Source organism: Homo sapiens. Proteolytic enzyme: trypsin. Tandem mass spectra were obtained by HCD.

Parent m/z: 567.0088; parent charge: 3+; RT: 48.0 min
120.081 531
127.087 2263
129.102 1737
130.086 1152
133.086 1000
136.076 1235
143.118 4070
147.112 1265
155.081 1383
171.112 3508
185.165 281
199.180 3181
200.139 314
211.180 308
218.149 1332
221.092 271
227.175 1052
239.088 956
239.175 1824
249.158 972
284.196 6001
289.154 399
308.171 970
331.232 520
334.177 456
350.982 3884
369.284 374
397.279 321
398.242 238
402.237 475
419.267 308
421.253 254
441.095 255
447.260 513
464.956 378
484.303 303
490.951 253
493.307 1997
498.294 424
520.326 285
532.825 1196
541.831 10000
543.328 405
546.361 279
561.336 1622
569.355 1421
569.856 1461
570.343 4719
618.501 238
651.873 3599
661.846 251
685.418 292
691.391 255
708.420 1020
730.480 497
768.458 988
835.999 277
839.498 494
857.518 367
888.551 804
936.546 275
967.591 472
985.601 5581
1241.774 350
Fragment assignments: 147.112 is y1, 218.149 is y2, 331.232 is y3, 730.480 is y7, 888.551 is y9, 985.601 is y10, 493.307 is y10²⁺, 541.831 is y11²⁺, 570.343 is y12²⁺, 651.873 is y13²⁺, 708.420 is y14²⁺, 171.112 is b2, 284.196 is b3, 397.279 is b4, 129.102 is y1-H2O, 130.086 is y1-NH3, 200.139 is y2-H2O, 967.591 is y10-H2O, 484.303 is y10-H2O²⁺, 532.825 is y11-H2O²⁺, 143.118 is a2, 369.284 is a4, 561.336 is p-NH3³⁺, 127.087 is int. GP-CO, 155.081 is int. GP, 199.180 is int. LL-CO, 221.092 is int. YG, 227.175 is int. LL, 334.177 is int. LYG, 447.260 is int. LLYG, 136.076 is imm Y
Interpretation: GLLLYGPPGTGKTLLAK, 0.99
PTMs: none; Molecular formula: C80H135N19O21; Calculated monoisotopic mass: 1698.0080 Da; Precursor error: -2.0 ppm; Species: Homo sapiens; Measured neutral mass: 1698.005 Da; Stretches of unproven order: G1-L2, G9-T10, G11-L14